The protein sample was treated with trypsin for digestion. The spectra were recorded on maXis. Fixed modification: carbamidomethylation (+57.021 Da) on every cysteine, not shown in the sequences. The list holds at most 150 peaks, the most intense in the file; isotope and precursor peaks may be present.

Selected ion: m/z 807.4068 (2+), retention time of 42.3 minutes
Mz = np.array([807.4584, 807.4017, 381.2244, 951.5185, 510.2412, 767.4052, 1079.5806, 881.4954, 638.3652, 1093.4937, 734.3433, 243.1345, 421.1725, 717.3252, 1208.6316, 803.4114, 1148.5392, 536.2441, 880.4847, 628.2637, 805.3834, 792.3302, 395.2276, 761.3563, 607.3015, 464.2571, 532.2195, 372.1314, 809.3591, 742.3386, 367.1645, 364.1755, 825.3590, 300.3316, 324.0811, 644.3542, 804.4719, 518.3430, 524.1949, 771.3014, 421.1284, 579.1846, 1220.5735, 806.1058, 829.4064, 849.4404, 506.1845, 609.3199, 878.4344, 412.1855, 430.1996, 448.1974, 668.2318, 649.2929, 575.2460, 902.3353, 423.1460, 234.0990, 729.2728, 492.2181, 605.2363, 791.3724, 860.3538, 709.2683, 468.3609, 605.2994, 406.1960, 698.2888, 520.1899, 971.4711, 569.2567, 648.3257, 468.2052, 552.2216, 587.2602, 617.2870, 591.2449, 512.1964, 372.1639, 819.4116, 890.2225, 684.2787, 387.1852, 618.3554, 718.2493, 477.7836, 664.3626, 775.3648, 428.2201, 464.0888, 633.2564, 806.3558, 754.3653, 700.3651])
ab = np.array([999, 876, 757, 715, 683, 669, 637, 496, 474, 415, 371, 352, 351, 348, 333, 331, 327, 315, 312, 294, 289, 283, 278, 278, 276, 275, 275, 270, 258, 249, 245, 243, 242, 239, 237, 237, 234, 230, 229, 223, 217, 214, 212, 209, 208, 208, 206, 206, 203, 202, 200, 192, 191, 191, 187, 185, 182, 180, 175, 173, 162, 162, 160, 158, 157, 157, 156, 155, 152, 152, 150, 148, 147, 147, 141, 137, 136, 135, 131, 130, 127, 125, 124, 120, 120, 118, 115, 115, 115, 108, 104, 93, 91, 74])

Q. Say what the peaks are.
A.
mz,ion
381.2244,y3+
638.3652,y6+
767.4052,y7+
880.4847,y8+
951.5185,y9+
1079.5806,y10+
1208.6316,y11+
243.1345,b2+
406.1960,b3+
734.3433,b6+
829.4064,b7-H2O+
387.1852,int(IESG)
421.1725,int(YEQ)

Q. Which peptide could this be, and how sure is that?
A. EIYEQAIESGLPHK, probability 0.90